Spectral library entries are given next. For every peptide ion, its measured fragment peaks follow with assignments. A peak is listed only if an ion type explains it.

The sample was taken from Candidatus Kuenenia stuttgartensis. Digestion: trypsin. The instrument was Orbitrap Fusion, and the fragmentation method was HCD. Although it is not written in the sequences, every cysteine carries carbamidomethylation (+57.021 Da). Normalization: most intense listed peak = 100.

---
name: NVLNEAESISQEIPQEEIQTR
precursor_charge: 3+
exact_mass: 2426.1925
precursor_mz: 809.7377
mz: [175.120, 186.125, 214.120, 216.099, 226.120, 258.110, 276.168, 327.204, 345.142, 355.163, 404.227, 484.206, 492.245, 500.759, 517.311, 570.291, 641.329, 646.355, 753.345, 770.372, 775.398, 839.395, 857.405, 903.457, 952.479, 983.481, 1000.510, 1113.595, 1242.641, 1243.640, 1314.623, 1315.628]
ab: [3, 14, 10, 6, 6, 4, 2, 4, 7, 2, 4, 3, 4, 26, 5, 4, 3, 6, 3, 4, 12, 4, 4, 6, 4, 2, 100, 5, 2, 3, 4, 4]
ion: ["y1", "a2", "b2", "internal SQ", "internal PQ", "internal QE", "y2", "b3", "internal SQE", "internal PQE", "y3", "internal PQEE", "y8-NH3^2", "y8^2", "y4", "b5", "b6", "y5", "b7-NH3", "b7", "y6", "b8-H2O", "b8", "y7", "b9-H2O", "y8-NH3", "y8", "y9", "y10", "y10 13C", "b12", "b12 13C"]
Match confidence: 99%

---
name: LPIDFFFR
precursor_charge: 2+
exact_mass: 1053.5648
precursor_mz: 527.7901
mz: [120.081, 175.120, 183.150, 211.145, 326.173, 469.258, 471.250, 616.327, 731.355, 844.439, 941.492]
ab: [6, 7, 60, 22, 9, 7, 39, 38, 100, 68, 33]
ion: ["immonium F", "y1", "a2", "b2", "internal PID", "y3", "y7^2", "y4", "y5", "y6", "y7"]
Match confidence: 99%

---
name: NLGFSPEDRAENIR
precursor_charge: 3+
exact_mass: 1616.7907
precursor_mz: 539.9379
mz: [120.081, 175.120, 177.103, 200.141, 205.098, 211.109, 228.135, 268.131, 285.157, 379.719, 402.248, 437.233, 534.265, 541.768, 550.281, 585.284, 593.797, 602.328, 667.332, 686.837, 687.338, 695.843, 752.385, 1082.528]
ab: [4, 5, 2, 38, 2, 2, 11, 1, 3, 11, 3, 7, 1, 4, 13, 2, 17, 2, 14, 2, 3, 100, 3, 3]
ion: ["immonium F", "y1", "internal GF-CO", "a2", "internal GF", "b2-NH3", "b2", "b3-NH3", "b3", "y6^2", "y3", "y7^2", "precursor-NH3^3", "y9-NH3^2", "y9^2", "y10-NH3^2", "y10^2", "y5", "y11^2", "y12-H2O^2", "y12-H2O^2 13C", "y12^2", "y13^2", "y9-NH3"]
Match confidence: 99%

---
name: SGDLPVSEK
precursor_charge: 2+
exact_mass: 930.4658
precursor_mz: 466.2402
mz: [129.103, 130.087, 145.062, 147.114, 258.146, 260.089, 363.189, 559.311, 672.396, 787.423, 844.451]
ab: [64, 22, 28, 42, 21, 86, 44, 100, 17, 15, 13]
ion: ["y1-H2O", "y1-NH3", "b2", "y1", "y2-H2O", "b3", "y3", "y5", "y6", "y7", "y8"]
Match confidence: 99%

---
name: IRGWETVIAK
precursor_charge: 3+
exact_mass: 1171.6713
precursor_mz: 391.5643
mz: [129.103, 130.087, 147.114, 157.135, 159.093, 185.130, 185.166, 200.141, 201.125, 213.161, 216.115, 218.151, 244.109, 253.167, 257.152, 270.194, 310.189, 314.209, 327.216, 331.236, 400.211, 430.305, 485.301, 513.296, 529.255, 531.353, 614.345, 642.340, 642.383, 715.393, 725.377, 743.388, 824.446]
ab: [44, 31, 61, 9, 10, 7, 14, 17, 29, 9, 6, 100, 9, 33, 6, 16, 5, 9, 14, 65, 17, 25, 45, 39, 4, 24, 33, 53, 5, 15, 30, 19, 7]
ion: ["y1-H2O", "y1-NH3", "y1", "internal IA-CO", "immonium W", "internal IA", "internal VI-CO", "y2-H2O", "y2-NH3", "internal VI", "internal GW-CO", "y2", "internal GW", "b2-NH3", "b4^2", "b2", "b3-NH3", "y3-NH3", "b3", "y3", "internal RGW", "y4", "a4", "b4", "internal RGWE", "y5", "a5", "b5", "y6-H2O", "a6", "b6-H2O", "b6", "b7-H2O"]
Match confidence: 99%

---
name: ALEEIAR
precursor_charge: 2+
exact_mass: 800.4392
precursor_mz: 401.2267
mz: [157.134, 158.093, 175.120, 185.130, 215.140, 229.131, 241.083, 243.135, 246.157, 259.094, 342.215, 354.168, 359.242, 372.178, 470.275, 471.258, 488.285, 599.318, 617.328, 730.414]
ab: [98, 7, 34, 23, 9, 11, 4, 5, 13, 13, 4, 5, 21, 5, 5, 4, 38, 16, 100, 7]
ion: ["a2", "y1-NH3", "y1", "b2", "internal LE-CO", "y2-NH3", "internal EE-H2O", "internal LE", "y2", "internal EE", "y3-NH3", "internal LEE-H2O", "y3", "internal LEE", "y4-H2O", "y4-NH3", "y4", "y5-H2O", "y5", "y6"]
Match confidence: 99%